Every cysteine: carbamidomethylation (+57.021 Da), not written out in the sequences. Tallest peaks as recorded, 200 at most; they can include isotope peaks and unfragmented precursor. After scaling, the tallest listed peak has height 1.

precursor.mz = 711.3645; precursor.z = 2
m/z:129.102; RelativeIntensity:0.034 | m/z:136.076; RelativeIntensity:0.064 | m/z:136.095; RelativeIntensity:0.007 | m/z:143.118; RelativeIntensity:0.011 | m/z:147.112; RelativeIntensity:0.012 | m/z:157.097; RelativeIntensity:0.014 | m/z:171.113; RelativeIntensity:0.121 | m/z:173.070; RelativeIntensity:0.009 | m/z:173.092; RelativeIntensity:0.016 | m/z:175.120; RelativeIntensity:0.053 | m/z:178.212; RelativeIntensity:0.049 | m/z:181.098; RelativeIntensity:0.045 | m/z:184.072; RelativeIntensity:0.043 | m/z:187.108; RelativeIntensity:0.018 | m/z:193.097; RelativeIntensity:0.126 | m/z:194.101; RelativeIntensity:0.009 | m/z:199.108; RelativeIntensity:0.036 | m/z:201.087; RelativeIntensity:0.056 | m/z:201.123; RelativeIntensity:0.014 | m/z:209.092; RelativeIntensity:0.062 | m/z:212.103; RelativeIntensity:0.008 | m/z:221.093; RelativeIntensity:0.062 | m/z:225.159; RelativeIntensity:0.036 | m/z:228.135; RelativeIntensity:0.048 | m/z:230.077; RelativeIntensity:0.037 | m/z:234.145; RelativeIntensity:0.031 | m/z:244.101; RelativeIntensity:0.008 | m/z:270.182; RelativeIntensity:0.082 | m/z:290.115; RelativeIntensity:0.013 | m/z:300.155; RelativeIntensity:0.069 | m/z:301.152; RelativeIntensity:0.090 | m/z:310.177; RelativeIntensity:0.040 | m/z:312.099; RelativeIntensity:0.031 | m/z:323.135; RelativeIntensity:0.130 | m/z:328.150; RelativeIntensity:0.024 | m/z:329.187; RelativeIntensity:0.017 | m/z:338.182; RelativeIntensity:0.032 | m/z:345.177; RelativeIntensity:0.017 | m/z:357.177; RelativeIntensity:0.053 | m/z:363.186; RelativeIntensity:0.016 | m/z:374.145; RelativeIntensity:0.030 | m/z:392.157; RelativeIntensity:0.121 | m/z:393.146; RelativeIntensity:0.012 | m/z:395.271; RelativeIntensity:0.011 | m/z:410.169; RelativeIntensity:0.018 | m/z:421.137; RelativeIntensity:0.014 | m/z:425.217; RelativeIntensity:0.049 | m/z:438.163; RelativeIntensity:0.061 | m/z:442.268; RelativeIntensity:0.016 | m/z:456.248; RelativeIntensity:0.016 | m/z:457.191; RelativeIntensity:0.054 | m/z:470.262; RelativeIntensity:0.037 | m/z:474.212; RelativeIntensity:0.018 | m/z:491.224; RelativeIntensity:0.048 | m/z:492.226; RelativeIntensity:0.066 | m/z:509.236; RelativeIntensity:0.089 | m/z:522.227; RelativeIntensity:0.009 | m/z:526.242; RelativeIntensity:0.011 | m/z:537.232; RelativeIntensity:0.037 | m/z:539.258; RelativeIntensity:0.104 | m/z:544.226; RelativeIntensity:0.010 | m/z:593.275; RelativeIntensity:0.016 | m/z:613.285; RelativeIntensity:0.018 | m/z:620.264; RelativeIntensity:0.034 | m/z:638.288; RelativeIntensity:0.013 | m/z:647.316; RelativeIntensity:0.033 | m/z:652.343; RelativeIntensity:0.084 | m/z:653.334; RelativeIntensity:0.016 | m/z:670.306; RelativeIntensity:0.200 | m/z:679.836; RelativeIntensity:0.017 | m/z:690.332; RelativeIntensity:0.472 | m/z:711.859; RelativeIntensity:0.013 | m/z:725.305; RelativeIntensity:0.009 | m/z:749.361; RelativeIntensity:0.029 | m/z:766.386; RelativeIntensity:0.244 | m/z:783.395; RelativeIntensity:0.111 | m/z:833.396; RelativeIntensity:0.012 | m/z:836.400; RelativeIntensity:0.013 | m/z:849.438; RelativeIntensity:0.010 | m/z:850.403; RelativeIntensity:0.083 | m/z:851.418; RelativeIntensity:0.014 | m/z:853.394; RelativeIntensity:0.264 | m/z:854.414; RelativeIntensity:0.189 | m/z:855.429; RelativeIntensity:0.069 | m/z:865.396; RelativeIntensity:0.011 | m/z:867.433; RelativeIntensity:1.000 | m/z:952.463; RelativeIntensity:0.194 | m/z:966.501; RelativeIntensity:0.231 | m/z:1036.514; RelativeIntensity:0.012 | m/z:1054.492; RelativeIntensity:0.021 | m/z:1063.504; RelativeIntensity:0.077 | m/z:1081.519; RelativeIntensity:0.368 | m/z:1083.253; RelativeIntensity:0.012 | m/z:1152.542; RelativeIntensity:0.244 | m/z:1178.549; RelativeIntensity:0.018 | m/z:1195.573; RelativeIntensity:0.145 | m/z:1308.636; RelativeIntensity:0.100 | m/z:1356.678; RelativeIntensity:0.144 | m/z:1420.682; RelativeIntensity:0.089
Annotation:
| m/z | ion |
|---|---|
| 147.112 | y(1) +K |
| 234.145 | y(2) +S |
| 363.186 | y(3) +E |
| 492.226 | y(4) +E |
| 593.275 | y(5) +T |
| 690.332 | y(6) +P |
| 853.394 | y(7) +Y |
| 952.463 | y(8) +V |
| 1152.542 | y(10) +AE |
| 1308.636 | y(12) +GV |
| 171.113 | b(2) +IG |
| 270.182 | b(3) +V |
| 470.262 | b(5) +AE |
| 129.102 | y(1)-H2O |
| 345.177 | y(3)-H2O |
| 1063.504 | y(9)-H2O |
| 143.118 | a(2) |
| 442.268 | a(5) |
| 228.135 | GVA internal |
| 300.155 | VAE internal |
| 328.150 | PTE internal |
| 357.177 | GVAE internal |
| 457.191 | PTEE internal |
| 544.226 | PTEES internal |
| 136.076 | immonium Y |
Possible peptides:
1. IGVAEVYPTEESK, probability 99%
Mods: none | Molecular formula: C63H100N14O23 | Theoretical neutral mass: 1420.7086 Da | Cleavages seen: 11 of 12 | Protein: Nucleolin-like (LOC113493677, A0A7E5VGX7) | Protein's organism: Trichoplusia ni

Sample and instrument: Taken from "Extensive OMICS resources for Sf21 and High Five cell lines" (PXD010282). The study's record names Spodoptera frugiperda and Trichoplusia ni. Conditions of this sample: strain: High Five; material: cells; extract: tryptic peptides, high pH reversed-phase prefractionated; method: MaxQuant Andromeda peak list, HCD FTMS. Enzymatic digestion was performed using trypsin. Where isotope peaks gave a fragment's charge, it was converted to its singly charged m/z.